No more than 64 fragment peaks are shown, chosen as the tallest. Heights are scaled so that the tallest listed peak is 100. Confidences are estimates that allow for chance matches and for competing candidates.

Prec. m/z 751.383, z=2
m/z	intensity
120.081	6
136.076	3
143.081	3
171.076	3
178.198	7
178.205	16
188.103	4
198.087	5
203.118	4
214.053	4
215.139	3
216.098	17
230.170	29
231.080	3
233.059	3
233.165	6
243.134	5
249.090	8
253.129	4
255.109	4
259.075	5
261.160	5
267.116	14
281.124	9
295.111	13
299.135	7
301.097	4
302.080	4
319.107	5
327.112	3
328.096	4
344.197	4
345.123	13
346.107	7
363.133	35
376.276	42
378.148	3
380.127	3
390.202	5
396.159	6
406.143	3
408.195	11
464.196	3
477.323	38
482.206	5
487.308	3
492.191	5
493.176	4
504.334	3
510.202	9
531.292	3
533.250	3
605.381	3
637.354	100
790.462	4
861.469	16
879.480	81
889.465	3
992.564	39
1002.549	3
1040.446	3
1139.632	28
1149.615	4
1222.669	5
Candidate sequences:
* NTM[+15.9949]FLEIC[+57.0215]TK[+229.1629] | 0.99
Modifications: oxidation on M3, carbamidomethylation on C8 and a TMT 6/10/11-plex tag on K10
Elemental formula: C62[13C]4H109N14[15N]O20S2
Matched intensity: 82%
Bond coverage: 7 of 9
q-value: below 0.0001
Species: Mus musculus
Measured neutral mass: 1500.751 Da
Fragment assignments:
637.354,y3
879.480,y5
376.276,y1
992.564,y6
477.323,y2
363.133,b3
230.170,intact tag
1139.632,y7
216.098,b2
861.469,y5-H2O
267.116,int M[+15.9949]F-CO
345.123,b3-H2O
295.111,int M[+15.9949]F
408.195,int M[+15.9949]FL
510.202,b4
249.090,int TM[+15.9949]
299.135,b3-CH4SO
346.107,b3-NH3
396.159,int TM[+15.9949]F
120.081,F immonium
233.165,int FL-CO
198.087,b2-H2O
243.134,int LE
482.206,a4
492.191,b4-H2O
390.202,int FLE
261.160,int FL
1222.669,y8-CH4SO
493.176,b4-NH3
188.103,a2
215.139,int LE-CO
378.148,int TM[+15.9949]F-H2O
231.080,int TM[+15.9949]-H2O

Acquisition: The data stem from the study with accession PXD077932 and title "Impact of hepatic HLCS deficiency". Sample: Mus musculus. Recorded for this sample: run type: fraction series; material: liver; genotype: Hlcs floxed; time: 24 h fasted; tmt mix: eGFP-injected control and iCre-injected Hlcs liver knockout; fraction: 14. Enzyme used for proteolysis: trypsin. Mass spectrometer: Orbitrap Fusion Lumos. Fragmentation method: HCD.